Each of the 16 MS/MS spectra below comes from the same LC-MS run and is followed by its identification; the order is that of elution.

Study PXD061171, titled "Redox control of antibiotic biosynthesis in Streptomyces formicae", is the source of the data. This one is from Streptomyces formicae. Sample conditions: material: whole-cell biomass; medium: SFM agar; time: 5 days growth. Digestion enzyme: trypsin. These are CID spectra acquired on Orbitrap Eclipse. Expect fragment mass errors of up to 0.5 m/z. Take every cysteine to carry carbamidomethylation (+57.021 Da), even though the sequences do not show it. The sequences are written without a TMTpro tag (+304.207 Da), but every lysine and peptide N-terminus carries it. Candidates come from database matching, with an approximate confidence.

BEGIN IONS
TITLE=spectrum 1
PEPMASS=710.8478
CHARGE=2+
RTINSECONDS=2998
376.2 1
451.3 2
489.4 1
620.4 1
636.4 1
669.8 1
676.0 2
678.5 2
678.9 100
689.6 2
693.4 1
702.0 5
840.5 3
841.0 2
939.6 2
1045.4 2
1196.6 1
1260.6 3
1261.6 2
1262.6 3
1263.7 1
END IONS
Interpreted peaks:
b6	939.6
p-H2O^2+	702.0
Putative peptide: ALAYSECM[+15.9949]R
Confidence in the match: fairly high, 90%
Competing matches: none found
Elemental formula: C53[13C]7H98N14[15N]2O19S2
Matched intensity: 5%

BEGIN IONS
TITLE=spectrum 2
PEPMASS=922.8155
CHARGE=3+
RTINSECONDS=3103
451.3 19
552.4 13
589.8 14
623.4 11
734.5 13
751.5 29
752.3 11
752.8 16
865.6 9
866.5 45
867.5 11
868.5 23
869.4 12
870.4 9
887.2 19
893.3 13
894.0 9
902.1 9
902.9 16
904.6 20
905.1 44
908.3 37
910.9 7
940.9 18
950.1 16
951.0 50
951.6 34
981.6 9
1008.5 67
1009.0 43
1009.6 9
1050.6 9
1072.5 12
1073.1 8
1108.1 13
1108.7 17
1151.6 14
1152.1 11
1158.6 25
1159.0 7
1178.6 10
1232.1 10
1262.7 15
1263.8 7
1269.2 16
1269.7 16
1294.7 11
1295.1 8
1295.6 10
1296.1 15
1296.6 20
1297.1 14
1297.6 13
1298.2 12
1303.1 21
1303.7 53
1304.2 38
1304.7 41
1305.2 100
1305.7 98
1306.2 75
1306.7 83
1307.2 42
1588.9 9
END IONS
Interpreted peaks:
y1 +K	451.3
y2 +T	552.4
y3 +A	623.4
y4 +Q	751.5
y5 +D	866.5
y6 +D	981.6
y9 +PAL	1262.7
y13	1588.9
y16^2+ +PGR	950.1
y18^2+ +SN	1050.6
y20^2+ +TT	1151.6
b5	868.5
b8 +PGR	1178.6
b8^2+	589.8
b12^2+	752.8
b16^2+	951.0
b17^2+ +D	1008.5
b18^2+ +Q	1072.5
b19^2+ +A	1108.1
b20^2+ +T	1158.6
y4-NH3 or y19^3+	734.5
y4 M+1	752.3
y5 M+1	867.5
b5 M+1	869.4
y9 M+1	1263.8
Putative peptide: CTTSNPGRPAGTPALDDQATK
Confidence in the match: high, 99%
Competing matches: none found
Elemental formula: C103[13C]14H194N30[15N]4O40S
Matched intensity: 31%

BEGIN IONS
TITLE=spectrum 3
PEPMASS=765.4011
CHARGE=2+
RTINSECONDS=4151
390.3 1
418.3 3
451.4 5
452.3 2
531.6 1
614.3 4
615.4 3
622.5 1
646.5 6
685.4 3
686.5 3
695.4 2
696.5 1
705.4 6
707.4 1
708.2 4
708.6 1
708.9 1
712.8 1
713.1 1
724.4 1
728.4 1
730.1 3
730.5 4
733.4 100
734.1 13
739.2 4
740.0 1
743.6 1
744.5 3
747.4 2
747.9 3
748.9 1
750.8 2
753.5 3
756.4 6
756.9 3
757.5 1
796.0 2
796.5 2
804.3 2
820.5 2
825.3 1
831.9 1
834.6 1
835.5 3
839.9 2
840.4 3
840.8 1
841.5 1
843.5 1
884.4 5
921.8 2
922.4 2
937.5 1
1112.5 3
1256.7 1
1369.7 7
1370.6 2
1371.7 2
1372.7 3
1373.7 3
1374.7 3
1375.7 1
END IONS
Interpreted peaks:
y7	884.4
y9 +ID	1112.5
b1 +L	418.3
b3 +ID	646.5
a4	733.4
p-H2O^2+	756.4
Putative peptide: LIDDM[+15.9949]FATQR
Confidence in the match: fairly high, 90%
Competing matches: none found
Elemental formula: C60[13C]7H109N15[15N]2O21S
Matched intensity: 46%

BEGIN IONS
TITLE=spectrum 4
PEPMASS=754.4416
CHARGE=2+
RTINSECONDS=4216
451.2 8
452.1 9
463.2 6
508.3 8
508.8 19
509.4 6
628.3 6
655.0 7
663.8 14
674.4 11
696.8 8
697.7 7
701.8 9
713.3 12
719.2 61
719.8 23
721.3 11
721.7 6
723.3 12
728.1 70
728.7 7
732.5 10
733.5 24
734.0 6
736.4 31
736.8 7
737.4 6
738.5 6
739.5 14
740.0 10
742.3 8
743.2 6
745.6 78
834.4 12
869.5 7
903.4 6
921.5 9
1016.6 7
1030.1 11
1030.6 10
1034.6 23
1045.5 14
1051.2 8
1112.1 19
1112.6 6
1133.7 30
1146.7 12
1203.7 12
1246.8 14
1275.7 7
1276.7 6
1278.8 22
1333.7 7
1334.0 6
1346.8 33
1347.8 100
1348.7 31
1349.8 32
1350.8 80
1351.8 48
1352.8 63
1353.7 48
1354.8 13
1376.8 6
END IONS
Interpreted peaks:
y6	674.4
y8^2+ +NL	451.2
y10 +SG	1045.5
y11 +T	1146.7
b2 +GT	463.2
b5 +SGN	721.3
b6 +L	834.4
b7 +S	921.5
b8 +L	1034.6
b9 +V	1133.7
b10 +L	1246.8
b11 +S	1333.7
b7-H2O	903.4
b8-H2O	1016.6
p-H2O^2+	745.6
Putative peptide: GTSGNLSLVLSR
Confidence in the match: high, 99%
Competing matches: none found
Elemental formula: C58[13C]7H115N17[15N]2O21
Matched intensity: 20%

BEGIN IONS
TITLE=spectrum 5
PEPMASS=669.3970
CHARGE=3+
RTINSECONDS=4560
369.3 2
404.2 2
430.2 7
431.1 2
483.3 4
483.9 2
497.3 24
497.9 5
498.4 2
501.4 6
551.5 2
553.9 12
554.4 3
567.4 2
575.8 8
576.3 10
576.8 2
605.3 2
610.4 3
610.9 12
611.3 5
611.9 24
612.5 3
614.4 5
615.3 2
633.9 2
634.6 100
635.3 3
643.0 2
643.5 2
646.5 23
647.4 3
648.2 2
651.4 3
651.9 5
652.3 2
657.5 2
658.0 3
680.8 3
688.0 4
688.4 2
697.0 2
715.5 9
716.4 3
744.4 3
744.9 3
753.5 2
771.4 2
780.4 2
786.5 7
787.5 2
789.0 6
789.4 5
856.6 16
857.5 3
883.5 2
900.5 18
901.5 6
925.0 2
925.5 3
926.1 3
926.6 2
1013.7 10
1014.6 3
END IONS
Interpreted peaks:
y4	430.2
y5 +A	501.4
y6 +I	614.4
y7 +T	715.5
y8 +A	786.5
y9 +N	900.5
y10 +L	1013.7
y11^2+ +H	576.3
b1 +V	404.2
b5	856.6
b7^2+ +HL	553.9
b8^2+ +N	610.9
b10^2+ +AT	697.0
b12^2+ +IA	789.0
b6^2+ or y14^3+	497.3
b3 or b9^2+	646.5
y4 M+1	431.1
y6 M+1	615.3
y7 M+1	716.4
y8 M+1	787.5
b5 M+1	857.5
y9 M+1	901.5
y10 M+1	1014.6
Putative peptide: VIEPLHLNATIAPGTR
Confidence in the match: high, 99%
Competing matches: none found
Elemental formula: C84[13C]7H153N23[15N]2O25
Matched intensity: 44%

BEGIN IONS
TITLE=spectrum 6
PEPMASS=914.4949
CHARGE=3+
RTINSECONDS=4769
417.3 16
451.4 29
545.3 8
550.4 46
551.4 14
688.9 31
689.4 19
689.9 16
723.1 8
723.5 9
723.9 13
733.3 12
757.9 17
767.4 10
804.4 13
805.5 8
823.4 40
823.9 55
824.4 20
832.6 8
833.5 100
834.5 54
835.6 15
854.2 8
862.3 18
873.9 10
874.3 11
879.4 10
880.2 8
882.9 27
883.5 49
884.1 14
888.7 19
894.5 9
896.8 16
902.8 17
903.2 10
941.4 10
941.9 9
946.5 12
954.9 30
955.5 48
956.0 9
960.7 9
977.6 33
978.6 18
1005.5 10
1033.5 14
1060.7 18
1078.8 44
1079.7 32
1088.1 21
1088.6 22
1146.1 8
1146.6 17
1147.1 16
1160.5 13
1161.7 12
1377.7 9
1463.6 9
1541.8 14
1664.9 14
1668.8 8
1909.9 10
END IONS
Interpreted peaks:
y1 +K	451.4
y2 +V	550.4
y5 +PSV	833.5
y5^2+	417.3
y7 +GS	977.6
y8 +T	1078.8
b5	804.4
b8^2+ +LDG	545.3
b9 +A	1160.5
b11^2+ +DT	688.9
b12 +S	1463.6
b14^2+ +SI	832.6
b15^2+ +T	882.9
b17^2+ +GS	954.9
b21^2+	1146.6
y8-H2O	1060.7
b12-H2O^2+	723.5
b14-H2O^2+	823.9
b15-H2O^2+	873.9
y2 M+1	551.4
b5 M+1	805.5
y5 M+1	834.5
y7 M+1	978.6
y8 M+1	1079.7
b9 M+1	1161.7
Putative peptide: VDVDALDGADTSSITGSPSVVK
Confidence in the match: fairly high, 90%
Competing matches: none found
Elemental formula: C105[13C]14H199N25[15N]4O43
Matched intensity: 52%

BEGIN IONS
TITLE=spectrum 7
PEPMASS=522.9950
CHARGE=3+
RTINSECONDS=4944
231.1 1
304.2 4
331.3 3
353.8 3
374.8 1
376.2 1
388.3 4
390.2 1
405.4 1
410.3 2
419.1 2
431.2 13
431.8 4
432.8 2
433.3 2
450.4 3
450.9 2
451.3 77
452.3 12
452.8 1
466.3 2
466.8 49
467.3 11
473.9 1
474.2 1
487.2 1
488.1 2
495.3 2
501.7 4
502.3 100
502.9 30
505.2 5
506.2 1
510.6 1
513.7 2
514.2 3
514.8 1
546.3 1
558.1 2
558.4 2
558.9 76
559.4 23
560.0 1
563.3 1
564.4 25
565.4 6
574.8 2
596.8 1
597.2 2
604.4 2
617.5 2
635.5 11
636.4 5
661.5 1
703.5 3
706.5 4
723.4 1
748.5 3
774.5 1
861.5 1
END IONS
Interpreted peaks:
y1 +K	451.3
y2 +L	564.4
y3 +A	635.5
y4 +A	706.5
y4^2+	353.8
y5^2+ +L	410.3
b4	748.5
b5^2+ +L	431.2
b7^2+ +AA	502.3
b8^2+ +L	558.9
b6^2+ or y6^2+	466.8
y1 M+1	452.3
y2 M+1	565.4
y3 M+1	636.4
Putative peptide: SDQILAALK
Confidence in the match: high, 99%
Competing matches: none found
Elemental formula: C58[13C]14H125N13[15N]4O20
Matched intensity: 72%

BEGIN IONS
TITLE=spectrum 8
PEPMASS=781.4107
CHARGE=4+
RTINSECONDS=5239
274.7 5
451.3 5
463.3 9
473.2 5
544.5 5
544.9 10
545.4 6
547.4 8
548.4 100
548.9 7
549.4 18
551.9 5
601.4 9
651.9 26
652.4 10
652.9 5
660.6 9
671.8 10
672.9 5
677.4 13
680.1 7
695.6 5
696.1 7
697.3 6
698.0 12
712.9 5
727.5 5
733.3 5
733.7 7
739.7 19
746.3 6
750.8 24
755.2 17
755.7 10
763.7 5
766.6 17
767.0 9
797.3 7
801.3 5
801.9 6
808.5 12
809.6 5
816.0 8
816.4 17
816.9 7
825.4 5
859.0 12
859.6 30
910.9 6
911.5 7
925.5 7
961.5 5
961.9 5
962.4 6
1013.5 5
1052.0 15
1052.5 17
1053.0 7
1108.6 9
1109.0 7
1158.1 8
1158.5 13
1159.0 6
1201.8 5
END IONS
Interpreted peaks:
y1 +K	451.3
y2 +P	548.4
y3 +E	677.4
y4 +M	808.5
y12^2+	825.4
y14^2+ +GN	910.9
y15^2+ +T	961.5
b2 +AS	463.3
b6	925.5
b7^2+ +Y	544.9
b8 +L	1201.8
b8^2+	601.4
b9^2+ +T	651.9
b17^2+	1052.5
b18^2+ +L	1108.6
b19^2+ +V	1158.1
y4 M+1	809.6
Putative peptide: ASVEYAYLTGNQTEDGVLVMEPK
Confidence in the match: fairly high, 90%
Competing matches: none found
Elemental formula: C126[13C]14H222N28[15N]4O45S
Matched intensity: 37%

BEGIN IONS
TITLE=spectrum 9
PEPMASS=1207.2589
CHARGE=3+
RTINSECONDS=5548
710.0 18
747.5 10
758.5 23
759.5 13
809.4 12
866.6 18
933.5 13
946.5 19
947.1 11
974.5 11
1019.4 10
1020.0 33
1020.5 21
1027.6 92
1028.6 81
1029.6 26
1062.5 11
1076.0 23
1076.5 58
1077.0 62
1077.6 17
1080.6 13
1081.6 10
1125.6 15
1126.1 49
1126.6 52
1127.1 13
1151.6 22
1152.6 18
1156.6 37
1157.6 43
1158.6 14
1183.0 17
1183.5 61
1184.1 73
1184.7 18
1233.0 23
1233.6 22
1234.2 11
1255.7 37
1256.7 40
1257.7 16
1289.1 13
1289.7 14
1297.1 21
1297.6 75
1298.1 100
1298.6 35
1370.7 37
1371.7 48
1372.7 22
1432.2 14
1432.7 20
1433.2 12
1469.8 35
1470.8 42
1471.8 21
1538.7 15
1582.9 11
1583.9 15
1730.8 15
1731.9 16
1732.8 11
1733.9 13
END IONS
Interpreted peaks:
y7	758.5
y10 +PGD	1027.6
y11 +E	1156.6
y12 +V	1255.7
y13 +D	1370.7
y14 +V	1469.8
y15 +I	1582.9
b5	747.5
b6 +W	933.5
b7 +F	1080.6
b8 +A	1151.6
b13	1730.8
b16^2+ +CFI	1076.0
b17^2+ +V	1125.6
b18^2+ +D	1183.5
b20^2+ +VE	1297.1
b7-H2O	1062.5
y7 M+1	759.5
b7 M+1	1081.6
b8 M+1	1152.6
b13 M+1	1731.9
Putative peptide: GQGEAWFAHEAQNCFIVDVEPGDVLTVNGR
Confidence in the match: fairly high, 90%
Competing matches: none found
Elemental formula: C153[13C]7H240N42[15N]2O50S
Matched intensity: 30%

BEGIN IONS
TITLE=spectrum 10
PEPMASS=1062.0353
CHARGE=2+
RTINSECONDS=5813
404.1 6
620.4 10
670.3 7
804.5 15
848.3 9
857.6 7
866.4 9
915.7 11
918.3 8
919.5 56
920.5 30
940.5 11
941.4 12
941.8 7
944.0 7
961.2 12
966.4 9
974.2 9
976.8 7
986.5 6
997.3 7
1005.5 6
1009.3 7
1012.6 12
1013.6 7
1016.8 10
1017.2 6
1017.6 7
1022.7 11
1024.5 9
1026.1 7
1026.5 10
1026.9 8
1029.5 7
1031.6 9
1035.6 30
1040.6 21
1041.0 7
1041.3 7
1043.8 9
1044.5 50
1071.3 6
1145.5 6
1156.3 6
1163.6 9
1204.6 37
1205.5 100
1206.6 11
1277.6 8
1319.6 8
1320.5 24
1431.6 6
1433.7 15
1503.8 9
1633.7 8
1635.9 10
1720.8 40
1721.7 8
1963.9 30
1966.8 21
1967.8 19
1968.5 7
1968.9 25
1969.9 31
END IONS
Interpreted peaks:
y8	961.2
y10 +GW	1204.6
y11 +D	1319.6
y13 +AL	1503.8
b1 +V	404.1
b3 +SE	620.4
b5 +AL	804.5
b6 +D	919.5
b7 +G	976.8
b11-NH3	1431.6
b6 M+1	920.5
Putative peptide: VSEALDGWNTAWGAWR
Confidence in the match: fairly high, 90%
Competing matches: none found
Elemental formula: C91[13C]7H140N24[15N]2O27
Matched intensity: 21%

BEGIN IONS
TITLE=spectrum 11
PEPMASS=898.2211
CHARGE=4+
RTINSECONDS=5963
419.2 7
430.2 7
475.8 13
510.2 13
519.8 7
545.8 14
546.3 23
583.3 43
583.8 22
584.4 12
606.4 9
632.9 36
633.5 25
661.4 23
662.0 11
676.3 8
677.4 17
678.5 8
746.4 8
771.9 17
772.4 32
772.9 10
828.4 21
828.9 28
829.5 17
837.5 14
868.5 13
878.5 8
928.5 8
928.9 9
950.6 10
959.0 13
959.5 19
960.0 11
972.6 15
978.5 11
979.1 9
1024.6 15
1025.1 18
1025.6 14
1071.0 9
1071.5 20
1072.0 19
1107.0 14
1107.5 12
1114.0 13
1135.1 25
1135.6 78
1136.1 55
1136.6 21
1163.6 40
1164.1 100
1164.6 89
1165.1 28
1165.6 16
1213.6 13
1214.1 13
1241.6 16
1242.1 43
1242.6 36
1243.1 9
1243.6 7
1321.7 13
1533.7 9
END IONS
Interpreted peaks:
y6	676.3
y9 +LGL	959.5
y14^2+	771.9
y16^2+ +VL	878.5
y17^2+ +T	928.9
y20^2+ +DAV	1071.5
y21^2+ +A	1107.0
y22^2+ +G	1135.1
y23^2+ +G	1164.1
y24^2+ +V	1213.6
y25^2+ +G	1242.1
b3 +TTV	606.4
b4 +A	677.4
b5 +C	837.5
b5^2+	419.2
b6 +L	950.6
b9^2+ +SAG	583.3
b10^2+ +V	632.9
b11 +G	1321.7
b19^2+	1024.6
b18-H2O^2+	959.0
b4 M+1	678.5
Putative peptide: TTVACLSAGVGGADAVTVLPFDHSLGLPDAFAR
Confidence in the match: high, 99%
Competing matches: none found
Elemental formula: C153[13C]7H254N40[15N]2O49S
Matched intensity: 35%

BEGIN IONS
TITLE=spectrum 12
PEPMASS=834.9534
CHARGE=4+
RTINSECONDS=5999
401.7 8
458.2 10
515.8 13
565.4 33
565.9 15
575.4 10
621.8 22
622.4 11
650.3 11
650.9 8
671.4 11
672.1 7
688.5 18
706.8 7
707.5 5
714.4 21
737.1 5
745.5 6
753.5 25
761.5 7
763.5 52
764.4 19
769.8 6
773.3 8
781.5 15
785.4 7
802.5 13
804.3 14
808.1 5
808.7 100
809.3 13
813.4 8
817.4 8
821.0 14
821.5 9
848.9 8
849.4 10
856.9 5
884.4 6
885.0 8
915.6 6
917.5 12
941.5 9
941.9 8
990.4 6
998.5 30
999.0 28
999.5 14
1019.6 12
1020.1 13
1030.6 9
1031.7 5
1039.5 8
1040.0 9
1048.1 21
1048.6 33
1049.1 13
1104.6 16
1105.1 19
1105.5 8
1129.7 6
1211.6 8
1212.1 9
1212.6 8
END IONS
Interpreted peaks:
y11^2+	650.3
y12^2+ +L	706.8
y14^2+ +VN	813.4
y15^2+ +A	849.4
y16^2+ +A	884.4
y17^2+ +N	941.5
y18^2+ +N	998.5
y19^2+ +V	1048.1
y20^2+ +L	1105.1
y21^3+ +V	769.8
y22^2+ +D	1211.6
b4	575.4
b5 +L	688.5
b6 +G	745.5
b7 +G	802.5
b8 +I	915.6
b9 +D	1030.6
b10 +V	1129.7
b10^2+	565.4
b15^2+	821.0
b19^2+	1019.6
b9 M+1	1031.7
Putative peptide: AAGALGGIDVLVNNAAVNLPHPLAETSYER
Confidence in the match: high, 99%
Competing matches: none found
Elemental formula: C141[13C]7H239N39[15N]2O46
Matched intensity: 30%

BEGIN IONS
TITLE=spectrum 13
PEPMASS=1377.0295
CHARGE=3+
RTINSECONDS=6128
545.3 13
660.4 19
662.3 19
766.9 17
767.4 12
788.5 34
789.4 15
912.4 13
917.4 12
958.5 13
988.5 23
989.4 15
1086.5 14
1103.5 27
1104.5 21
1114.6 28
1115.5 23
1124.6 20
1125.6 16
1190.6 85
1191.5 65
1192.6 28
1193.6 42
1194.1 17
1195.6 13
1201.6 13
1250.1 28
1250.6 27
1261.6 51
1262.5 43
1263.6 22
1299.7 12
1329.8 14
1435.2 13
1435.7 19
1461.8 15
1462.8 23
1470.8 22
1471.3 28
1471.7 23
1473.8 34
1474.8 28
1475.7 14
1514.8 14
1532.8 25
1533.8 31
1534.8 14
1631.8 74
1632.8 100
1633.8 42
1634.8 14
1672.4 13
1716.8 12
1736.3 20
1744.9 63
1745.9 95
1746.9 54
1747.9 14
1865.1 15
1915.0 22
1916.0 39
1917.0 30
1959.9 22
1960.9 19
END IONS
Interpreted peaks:
y5	545.3
y6 +D	660.4
y8 +GA	788.5
y9 +E	917.4
y10 +A	988.5
y11 +D	1103.5
y12 +S	1190.6
y13 +A	1261.6
y15 +VL	1473.8
y25^2+	1193.6
y26^2+ +L	1250.1
b4	662.3
b9	1114.6
b10 +S	1201.6
b12 +M[+15.9949]L	1461.8
b13 +A	1532.8
b13^2+	766.9
b14 +V	1631.8
b15 +L	1744.9
b17 +GL	1915.0
b27^2+	1435.2
b13-H2O	1514.8
y8 M+1	789.4
y10 M+1	989.4
y11 M+1	1104.5
b9 M+1	1115.5
y12 M+1	1191.5
y13 M+1	1262.5
y15 M+1	1474.8
Putative peptide: ADGNPVNAASM[+15.9949]LAVLGLGAQGGEEIVLASDAEGADAALDR
Confidence in the match: fairly high, 90%
Competing matches: none found
Elemental formula: C167[13C]7H287N47[15N]2O64S
Matched intensity: 50%

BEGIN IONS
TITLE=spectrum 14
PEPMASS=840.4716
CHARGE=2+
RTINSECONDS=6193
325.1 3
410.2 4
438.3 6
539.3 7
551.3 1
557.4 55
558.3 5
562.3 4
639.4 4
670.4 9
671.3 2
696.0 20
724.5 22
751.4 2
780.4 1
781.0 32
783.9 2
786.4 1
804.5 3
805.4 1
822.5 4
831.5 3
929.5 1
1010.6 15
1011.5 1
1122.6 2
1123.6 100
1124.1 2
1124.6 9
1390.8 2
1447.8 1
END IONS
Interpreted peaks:
y6	557.4
y7 +L	670.4
y9 +CV	929.5
b2 +FV	551.3
b6	1010.6
b7 +L	1123.6
b10 +PGL	1390.8
b11 +G	1447.8
y6-H2O	539.3
p-H2O^2+	831.5
y6 M+1	558.3
y7 M+1	671.3
b6 M+1	1011.5
Putative peptide: FVEACVLPGLGLT
Confidence in the match: high, 99%
Competing matches: none found
Elemental formula: C71[13C]7H127N15[15N]2O21S
Matched intensity: 62%

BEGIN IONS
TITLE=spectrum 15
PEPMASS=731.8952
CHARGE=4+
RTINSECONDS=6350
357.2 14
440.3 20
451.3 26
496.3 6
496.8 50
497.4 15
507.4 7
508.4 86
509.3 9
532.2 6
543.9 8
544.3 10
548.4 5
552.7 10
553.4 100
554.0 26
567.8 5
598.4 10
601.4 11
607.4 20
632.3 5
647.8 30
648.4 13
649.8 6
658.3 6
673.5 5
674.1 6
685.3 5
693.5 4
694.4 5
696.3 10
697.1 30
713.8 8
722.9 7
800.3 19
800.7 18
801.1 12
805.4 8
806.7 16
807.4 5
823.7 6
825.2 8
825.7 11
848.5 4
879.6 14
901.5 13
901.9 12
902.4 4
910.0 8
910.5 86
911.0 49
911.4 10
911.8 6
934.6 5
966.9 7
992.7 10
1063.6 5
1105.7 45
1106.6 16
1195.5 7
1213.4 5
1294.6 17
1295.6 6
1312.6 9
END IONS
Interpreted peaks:
y1 +K	451.3
y2 +G	508.4
y3 +V	607.4
y4 +S	694.4
y9^2+	658.3
y13^2+	910.5
y14^2+ +L	966.9
b5	879.6
b5^2+	440.3
b6 +L	992.7
b6^2+	496.8
b7 +L	1105.7
b7^2+	553.4
b11^2+	805.4
y13-H2O^2+	901.5
y2 M+1	509.3
b7 M+1	1106.6
Putative peptide: ALFNELLPEDYPFVDYSVGK
Confidence in the match: fairly high, 90%
Competing matches: none found
Elemental formula: C126[13C]14H208N24[15N]4O39
Matched intensity: 51%

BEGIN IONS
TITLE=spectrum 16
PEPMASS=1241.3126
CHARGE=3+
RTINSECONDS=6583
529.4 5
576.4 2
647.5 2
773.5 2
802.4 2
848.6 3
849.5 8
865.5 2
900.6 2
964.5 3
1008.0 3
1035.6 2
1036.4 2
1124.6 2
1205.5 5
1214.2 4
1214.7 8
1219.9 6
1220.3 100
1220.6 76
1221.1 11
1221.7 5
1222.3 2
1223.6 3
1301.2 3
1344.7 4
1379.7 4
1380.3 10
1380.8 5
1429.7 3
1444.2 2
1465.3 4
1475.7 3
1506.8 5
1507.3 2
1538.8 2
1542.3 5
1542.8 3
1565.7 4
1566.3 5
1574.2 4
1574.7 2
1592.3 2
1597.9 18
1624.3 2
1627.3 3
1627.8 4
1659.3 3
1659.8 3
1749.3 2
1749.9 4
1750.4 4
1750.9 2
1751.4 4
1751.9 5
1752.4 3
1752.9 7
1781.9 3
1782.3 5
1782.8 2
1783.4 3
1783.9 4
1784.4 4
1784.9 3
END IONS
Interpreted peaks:
y5	529.4
y7 +ED	773.5
b3 +TAV	576.4
b4 +A	647.5
b6 +M[+15.9949]A	865.5
b7 +V	964.5
b8 +A	1035.6
Putative peptide: TAVAM[+15.9949]AVASGAESLEAAAVVSGETALRDEDLAAVR
Confidence in the match: fairly high, 90%
Competing matches: none found
Elemental formula: C150[13C]7H266N42[15N]2O57S
Matched intensity: 4%